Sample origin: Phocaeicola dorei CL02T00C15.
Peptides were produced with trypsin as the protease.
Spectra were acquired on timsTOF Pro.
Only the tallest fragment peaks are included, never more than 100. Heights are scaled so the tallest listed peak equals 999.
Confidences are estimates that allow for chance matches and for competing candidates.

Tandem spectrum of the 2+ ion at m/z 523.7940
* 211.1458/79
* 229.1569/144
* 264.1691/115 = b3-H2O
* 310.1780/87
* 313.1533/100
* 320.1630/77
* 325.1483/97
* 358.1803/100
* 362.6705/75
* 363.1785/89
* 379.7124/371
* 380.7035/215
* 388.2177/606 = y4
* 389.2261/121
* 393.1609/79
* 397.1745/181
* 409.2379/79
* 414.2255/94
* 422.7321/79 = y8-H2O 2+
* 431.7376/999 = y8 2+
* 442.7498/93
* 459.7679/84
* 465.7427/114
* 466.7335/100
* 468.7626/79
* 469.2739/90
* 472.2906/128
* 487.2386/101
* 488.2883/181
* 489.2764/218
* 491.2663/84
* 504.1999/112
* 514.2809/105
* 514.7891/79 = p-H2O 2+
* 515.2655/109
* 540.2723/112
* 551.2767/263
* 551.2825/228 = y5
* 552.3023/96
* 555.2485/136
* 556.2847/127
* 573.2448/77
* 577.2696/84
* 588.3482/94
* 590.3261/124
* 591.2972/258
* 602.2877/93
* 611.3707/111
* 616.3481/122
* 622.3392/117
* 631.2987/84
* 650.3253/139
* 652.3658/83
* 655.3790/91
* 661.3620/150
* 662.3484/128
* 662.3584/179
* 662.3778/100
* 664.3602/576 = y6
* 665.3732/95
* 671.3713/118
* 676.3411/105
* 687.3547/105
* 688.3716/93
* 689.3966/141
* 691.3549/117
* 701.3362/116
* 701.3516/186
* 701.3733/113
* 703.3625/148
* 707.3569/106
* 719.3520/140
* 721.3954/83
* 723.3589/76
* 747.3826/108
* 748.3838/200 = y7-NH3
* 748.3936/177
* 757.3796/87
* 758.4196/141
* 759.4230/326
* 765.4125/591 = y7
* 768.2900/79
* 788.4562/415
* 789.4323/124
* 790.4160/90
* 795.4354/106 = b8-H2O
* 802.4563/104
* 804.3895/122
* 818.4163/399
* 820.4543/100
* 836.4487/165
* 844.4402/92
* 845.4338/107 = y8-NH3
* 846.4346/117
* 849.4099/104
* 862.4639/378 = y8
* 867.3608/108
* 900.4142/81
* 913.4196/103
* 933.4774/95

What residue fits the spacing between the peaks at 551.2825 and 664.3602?
Measured gap 113.0777 versus residue mass 113.0841: a match to leucine or isoleucine (L/I).

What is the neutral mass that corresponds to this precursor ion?
1045.573 Da, the result of (m/z minus 1.00728) times 2.

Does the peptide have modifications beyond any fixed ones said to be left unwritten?
No, none to report.

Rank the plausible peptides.
ALPTLYPGSK - strong, 90%

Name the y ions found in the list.
y4, y5, y6, y7 and y8.

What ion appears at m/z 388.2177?
m/z 388.2177 is identified as y4, representing the last 4 residues (PGSK), charge 1+.